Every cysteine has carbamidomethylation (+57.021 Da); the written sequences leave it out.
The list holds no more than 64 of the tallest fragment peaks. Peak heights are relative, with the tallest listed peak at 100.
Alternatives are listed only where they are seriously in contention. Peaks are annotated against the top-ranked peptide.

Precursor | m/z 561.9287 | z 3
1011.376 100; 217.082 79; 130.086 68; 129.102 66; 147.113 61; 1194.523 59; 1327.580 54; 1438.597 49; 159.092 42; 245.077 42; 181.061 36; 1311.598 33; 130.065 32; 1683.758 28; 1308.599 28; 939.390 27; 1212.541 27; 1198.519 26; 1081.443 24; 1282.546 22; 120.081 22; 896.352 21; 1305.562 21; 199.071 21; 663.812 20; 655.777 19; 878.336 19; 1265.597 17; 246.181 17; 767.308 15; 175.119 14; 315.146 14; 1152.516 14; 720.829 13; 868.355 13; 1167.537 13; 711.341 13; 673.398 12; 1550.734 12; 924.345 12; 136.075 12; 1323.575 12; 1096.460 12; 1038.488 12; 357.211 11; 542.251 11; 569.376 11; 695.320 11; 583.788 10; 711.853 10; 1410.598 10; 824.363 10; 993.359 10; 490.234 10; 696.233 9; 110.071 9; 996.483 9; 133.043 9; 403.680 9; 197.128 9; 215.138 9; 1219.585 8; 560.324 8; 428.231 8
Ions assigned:
147.113 → y1 +K
246.181 → y2 +V
560.324 → y4 +WQ
673.398 → y5 +L
996.483 → y8 +GLD[+37.9469]
663.812 → y11²⁺ +CAV
245.077 → b2 +DE
1011.376 → b9
1438.597 → b12 +LWQ
129.102 → y1-H2O
130.086 → y1-NH3
357.211 → y3-NH3
490.234 → y8-NH3²⁺
1308.599 → y11-H2O
1550.734 → y13-H2O
993.359 → b9-H2O
217.082 → a2
1410.598 → a12
315.146 → int(WQ)
428.231 → int(LWQ)
133.043 → immonium C(cam)
159.092 → immonium W
Hits:
1. DELCAVGLDLWQVK + a calcium ion in place of two protons (+37.947 Da) (site open) [highly likely]

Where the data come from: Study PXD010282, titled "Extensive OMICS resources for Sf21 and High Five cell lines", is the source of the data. Organisms in this study: Spodoptera frugiperda and Trichoplusia ni. Experimental condition: strain: Sf21; material: cells; extract: tryptic peptides, high pH reversed-phase prefractionated; method: MaxQuant Andromeda peak list, HCD FTMS. Proteins were digested with trypsin. Fragments with a clear isotope pattern were recalculated as singly charged ions.